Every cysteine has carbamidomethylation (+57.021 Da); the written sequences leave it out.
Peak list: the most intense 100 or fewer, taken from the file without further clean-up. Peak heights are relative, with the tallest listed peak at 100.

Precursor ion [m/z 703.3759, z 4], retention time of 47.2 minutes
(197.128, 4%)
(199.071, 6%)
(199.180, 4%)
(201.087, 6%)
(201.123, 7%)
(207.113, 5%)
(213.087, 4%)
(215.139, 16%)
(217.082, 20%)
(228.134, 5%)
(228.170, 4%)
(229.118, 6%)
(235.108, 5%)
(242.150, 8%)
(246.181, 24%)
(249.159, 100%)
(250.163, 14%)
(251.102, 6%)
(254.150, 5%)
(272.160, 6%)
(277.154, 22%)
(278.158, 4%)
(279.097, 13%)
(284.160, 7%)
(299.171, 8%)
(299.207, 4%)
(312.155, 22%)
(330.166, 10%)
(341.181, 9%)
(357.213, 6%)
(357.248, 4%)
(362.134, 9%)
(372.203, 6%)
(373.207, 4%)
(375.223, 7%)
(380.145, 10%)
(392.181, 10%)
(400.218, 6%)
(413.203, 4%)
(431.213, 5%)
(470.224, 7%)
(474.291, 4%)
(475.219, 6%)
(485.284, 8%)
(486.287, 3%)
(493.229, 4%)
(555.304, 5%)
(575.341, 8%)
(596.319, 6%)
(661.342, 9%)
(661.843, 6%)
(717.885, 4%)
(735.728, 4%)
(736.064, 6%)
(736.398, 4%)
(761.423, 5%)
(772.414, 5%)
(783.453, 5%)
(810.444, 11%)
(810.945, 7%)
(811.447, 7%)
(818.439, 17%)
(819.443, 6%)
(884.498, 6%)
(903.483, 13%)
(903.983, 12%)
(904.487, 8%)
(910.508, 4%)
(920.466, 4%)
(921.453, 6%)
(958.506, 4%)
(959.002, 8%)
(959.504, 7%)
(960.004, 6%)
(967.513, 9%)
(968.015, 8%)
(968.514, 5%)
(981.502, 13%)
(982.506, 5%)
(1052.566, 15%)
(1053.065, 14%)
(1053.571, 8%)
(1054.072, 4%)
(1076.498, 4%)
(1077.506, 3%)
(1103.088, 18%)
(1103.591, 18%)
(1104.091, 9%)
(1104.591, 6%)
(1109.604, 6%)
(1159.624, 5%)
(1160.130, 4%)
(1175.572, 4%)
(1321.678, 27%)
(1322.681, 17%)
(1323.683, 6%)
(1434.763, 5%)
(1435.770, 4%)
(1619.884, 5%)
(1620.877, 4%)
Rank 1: LYDTLTGIQWGKLPDKYGWTVEVK
Certainty: 99%
Close rivals: none in contention
Mods: none
Formula: C133H200N30O37
Precursor neutral mass: 2809.474 Da
Stretches of unproven order: L1-Y2, G7-I8, G11-K12, P14-D15, V23-K24
Identified fragments: a2 (249.159) | y11 (1321.678) | y2 (246.181) | b2 (277.154) | int. DTL-18 (312.155) | int. DT (217.082) | y19^2+i (1103.591) | y19^2 (1103.088) | y11+i (1322.681) | y7 (818.439) | int. TL (215.139) | y18^2 (1052.566) | y18^2+i (1053.065) | a2+i (250.163) | y8 (981.502) | y15^2 (903.483) | int. YD (279.097) | y15^2+i (903.983) | y14^2 (810.444) | b3 (392.181) | int. YDT (380.145) | int. DTL (330.166) | int. PDK (341.181) | y11^2 (661.342) | int. YDT-18 (362.134) | y19^2+2i (1104.091) | y16^2 (967.513) | y16-17^2 (959.002) | y16^2+i (968.015) | int. GIQ (299.171) | y18^2+2i (1053.571) | int. IQ (242.150) | y5 (575.341) | int. WGKL (485.284) | y15^2+2i (904.487) | y16-17^2+i (959.504) | y14^2+i (810.945) | int. TV (201.123) | y3 (375.223) | y14^2+2i (811.447) | y11+2i (1323.683) | int. TGIQ (400.218) | y19^3+i (736.064) | b4-18 (475.219) | y19^2+3i (1104.591) | y9 (1109.604) | int. DT-18 (199.071) | y3-18 (357.213) | y11^2+i (661.843) | int. WGK (372.203) | y7+i (819.443) | int. YD-28 (251.102) | int. LTG (272.160) | y16-17^2+2i (960.004) | int. VE (229.118) | y12 (1434.763) | y20^2 (1159.624) | y8+i (982.506) | int. LTG-18 (254.150) | y16^2+2i (968.514) | y9^2 (555.304) | y6 (761.423) | int. DTLT (431.213) | y14 (1619.884) | y12^2 (717.885) | y16-18^2 (958.506) | int. PD (213.087) | b4 (493.229) | y12+i (1435.770) | y20^2+i (1160.130) | y19^3 (735.728) | y4 (474.291) | y19^3+2i (736.398) | y14+i (1620.877) | b2+i (278.158) | int. TL-18 (197.128) | y18^2+3i (1054.072) | y2-18 (228.170) | int. GKL (299.207) | int. TLTG (373.207) | int. WGKL+i (486.287)

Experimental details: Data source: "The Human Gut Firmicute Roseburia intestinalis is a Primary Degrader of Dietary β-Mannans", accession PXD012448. Biological source: Roseburia intestinalis L1-82. The digest was prepared with trypsin. Acquisition: HCD on Q Exactive.